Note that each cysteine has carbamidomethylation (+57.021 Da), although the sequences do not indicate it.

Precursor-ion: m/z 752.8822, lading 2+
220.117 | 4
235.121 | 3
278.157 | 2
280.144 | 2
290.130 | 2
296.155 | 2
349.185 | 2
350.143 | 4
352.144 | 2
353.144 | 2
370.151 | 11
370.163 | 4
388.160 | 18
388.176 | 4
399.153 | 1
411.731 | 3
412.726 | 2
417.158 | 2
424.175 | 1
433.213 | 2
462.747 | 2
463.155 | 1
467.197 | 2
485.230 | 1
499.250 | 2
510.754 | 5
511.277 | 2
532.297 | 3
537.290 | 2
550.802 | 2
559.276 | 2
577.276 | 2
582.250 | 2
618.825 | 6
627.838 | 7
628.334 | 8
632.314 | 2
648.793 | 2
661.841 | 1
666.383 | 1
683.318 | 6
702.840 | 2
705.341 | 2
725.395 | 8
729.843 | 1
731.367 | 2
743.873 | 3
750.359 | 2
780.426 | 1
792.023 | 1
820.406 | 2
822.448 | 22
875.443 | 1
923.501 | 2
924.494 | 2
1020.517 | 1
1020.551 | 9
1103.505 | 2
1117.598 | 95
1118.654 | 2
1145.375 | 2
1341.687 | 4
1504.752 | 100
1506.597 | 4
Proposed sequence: YSHPPTPPPEQVR (99%)
Precursor mass error: +1.9 ppm; Share of listed intensity explained: 76%; Backbone bonds with an ion: 9 of 12; From protein: Glutathione S-transferase 3 (gst3, Q9P6M1); Protein positions: 227-239; Measured neutral mass: 1503.750 Da
Assigned peaks:
* 1504.75 = precursor
* 1117.60 = y10
* 822.45 = y7
* 388.16 = b3
* 370.15 = b3-18
* 1020.55 = y9
* 628.33 = y5
* 725.40 = y6
* 627.84 = y11^2+
* 618.83 = y11-18^2+
* 683.32 = b6
* 1341.69 = y12
* 235.12 = HP internal
* 743.87 = precursor-18^2+
* 411.73 = y7^2+
* 1103.51 = b10
* 923.50 = y8
* 467.20 = b4-18

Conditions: The sample derives from Schizosaccharomyces pombe 927. The sample: material: mitochondria; extract: anti-cMyc immunoprecipitate. The proteins were cleaved with trypsin. Run on timsTOF Pro.